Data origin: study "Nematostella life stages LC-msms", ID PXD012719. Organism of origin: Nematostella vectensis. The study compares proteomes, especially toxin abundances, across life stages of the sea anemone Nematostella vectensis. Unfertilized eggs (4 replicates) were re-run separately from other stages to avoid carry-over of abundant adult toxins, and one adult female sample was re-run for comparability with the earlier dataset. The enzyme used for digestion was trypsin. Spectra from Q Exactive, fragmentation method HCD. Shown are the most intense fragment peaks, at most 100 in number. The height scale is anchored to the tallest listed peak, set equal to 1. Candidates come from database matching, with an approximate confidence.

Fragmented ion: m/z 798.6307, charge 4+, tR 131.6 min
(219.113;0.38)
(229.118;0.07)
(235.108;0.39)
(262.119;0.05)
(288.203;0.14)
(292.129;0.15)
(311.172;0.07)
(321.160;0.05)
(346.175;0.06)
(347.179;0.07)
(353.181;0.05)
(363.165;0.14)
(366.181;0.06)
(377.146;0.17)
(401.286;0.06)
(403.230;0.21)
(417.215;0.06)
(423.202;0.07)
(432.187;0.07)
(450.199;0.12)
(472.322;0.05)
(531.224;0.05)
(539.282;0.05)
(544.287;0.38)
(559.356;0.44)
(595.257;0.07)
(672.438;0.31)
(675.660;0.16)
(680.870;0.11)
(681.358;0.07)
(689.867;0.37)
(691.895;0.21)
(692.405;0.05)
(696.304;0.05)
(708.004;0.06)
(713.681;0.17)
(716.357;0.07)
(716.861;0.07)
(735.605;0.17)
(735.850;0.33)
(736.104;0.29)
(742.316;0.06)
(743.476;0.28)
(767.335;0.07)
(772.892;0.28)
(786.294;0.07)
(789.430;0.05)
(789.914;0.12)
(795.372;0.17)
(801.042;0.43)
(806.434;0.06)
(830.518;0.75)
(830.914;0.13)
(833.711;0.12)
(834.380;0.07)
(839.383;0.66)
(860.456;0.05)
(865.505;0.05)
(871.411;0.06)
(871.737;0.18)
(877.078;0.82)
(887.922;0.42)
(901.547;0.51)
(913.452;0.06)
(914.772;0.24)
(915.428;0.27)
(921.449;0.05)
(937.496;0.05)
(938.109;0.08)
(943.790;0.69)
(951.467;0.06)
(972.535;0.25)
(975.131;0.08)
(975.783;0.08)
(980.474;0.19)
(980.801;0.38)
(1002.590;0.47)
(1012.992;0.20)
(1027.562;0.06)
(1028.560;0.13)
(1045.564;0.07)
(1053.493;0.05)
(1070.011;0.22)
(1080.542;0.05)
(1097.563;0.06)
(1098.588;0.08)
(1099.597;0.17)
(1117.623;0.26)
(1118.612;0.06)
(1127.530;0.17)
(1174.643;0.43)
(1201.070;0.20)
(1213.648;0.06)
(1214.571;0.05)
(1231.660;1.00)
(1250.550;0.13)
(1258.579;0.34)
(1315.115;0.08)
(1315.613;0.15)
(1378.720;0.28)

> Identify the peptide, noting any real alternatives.
AYQSLIDFDNHLDDITQDWLNRDIDR
Probability: 99%

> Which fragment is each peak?
b2 at 235.108; b3 at 363.165; int(FDN) at 377.146; y3 at 403.230; b4-H2O at 432.187; b4 at 450.199; int(TQDW) at 531.224; y8(2+) at 544.287; y16(3+) at 675.660; y17(3+) at 713.681; y11(2+) at 716.357; y11(2+) isotope at 716.861; y12(2+) at 772.892; y19(3+) at 801.042; y20(3+) at 839.383; y21(3+) at 877.078; y14(2+) at 887.922; y22(3+) at 914.772; b8-NH3 at 921.449; y23(3+) at 943.790; y16(2+) at 1012.992; b9 at 1053.493; y17(2+) at 1070.011; y18(2+) at 1127.530; y19(2+) at 1201.070; y20(2+) at 1258.579; y21(2+) at 1315.115; y21(2+) isotope at 1315.613

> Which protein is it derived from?
MPN domain-containing protein (NEMVEDRAFT_v1g160601, A7RMN9), residues 166 to 191.

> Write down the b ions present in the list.
b2, b3, b4 and b9.

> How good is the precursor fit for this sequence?
The error is -0.6 ppm, given a calculated m/z of 798.6312.